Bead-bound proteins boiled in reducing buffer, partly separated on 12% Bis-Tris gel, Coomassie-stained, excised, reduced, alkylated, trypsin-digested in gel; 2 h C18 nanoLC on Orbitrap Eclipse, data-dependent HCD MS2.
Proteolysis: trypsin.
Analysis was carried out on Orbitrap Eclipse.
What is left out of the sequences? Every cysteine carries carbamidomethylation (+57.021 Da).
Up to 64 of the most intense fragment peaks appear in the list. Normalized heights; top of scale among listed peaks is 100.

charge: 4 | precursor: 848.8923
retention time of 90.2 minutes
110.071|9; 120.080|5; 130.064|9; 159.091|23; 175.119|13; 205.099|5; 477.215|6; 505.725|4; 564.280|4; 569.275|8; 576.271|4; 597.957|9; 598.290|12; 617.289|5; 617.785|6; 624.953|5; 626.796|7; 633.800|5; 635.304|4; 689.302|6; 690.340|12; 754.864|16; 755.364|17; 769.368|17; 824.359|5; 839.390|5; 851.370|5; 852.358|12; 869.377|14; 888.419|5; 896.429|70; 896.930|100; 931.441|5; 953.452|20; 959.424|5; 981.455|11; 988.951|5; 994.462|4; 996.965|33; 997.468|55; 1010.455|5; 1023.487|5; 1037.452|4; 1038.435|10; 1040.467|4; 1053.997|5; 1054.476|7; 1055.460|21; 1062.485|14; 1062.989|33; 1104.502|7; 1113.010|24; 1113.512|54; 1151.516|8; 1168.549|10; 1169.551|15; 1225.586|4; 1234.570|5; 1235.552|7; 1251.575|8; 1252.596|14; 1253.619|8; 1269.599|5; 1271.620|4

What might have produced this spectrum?
QVEHPDYWLTMSNPWEIERPDCTYAVR 99%

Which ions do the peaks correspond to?
imm(H) at 110.071, imm(W) at 159.091, y1 at 175.119, b4-NH3 at 477.215, int YWLT at 564.280, y9²⁺ at 569.275, y14³⁺ at 597.957, y14³⁺ M+1 at 598.290, b10-NH3²⁺ at 626.796, y10²⁺ at 633.800, b10²⁺ at 635.304, y11²⁺ at 690.340, y12²⁺ at 754.864, y12²⁺ M+1 at 755.364, y6 at 769.368, y13-NH3²⁺ at 839.390, b7-H2O at 851.370, b7-NH3 at 852.358, b7 at 869.377, y14²⁺ at 896.429, y14²⁺ M+1 at 896.930, y15²⁺ at 953.452, y8 at 981.455, y16²⁺ at 996.965, y16²⁺ M+1 at 997.468, b8-H2O at 1037.452, b8-NH3 at 1038.435, b25³⁺ at 1040.467, b8 at 1055.460, y17²⁺ at 1062.485, y17²⁺ M+1 at 1062.989, y18-NH3²⁺ at 1104.502, y18²⁺ at 1113.010, y18²⁺ M+1 at 1113.512, b9-NH3 at 1151.516, b9 at 1168.549, y19²⁺ at 1169.551, b10-H2O at 1251.575, b10 at 1269.599

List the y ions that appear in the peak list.
y1, y6, y8, y9, y10, y11, y12, y14, y15, y16, y17, y18 and y19.

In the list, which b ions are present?
b7, b8, b9, b10 and b25.

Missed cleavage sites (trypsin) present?
Missed cleavages: none.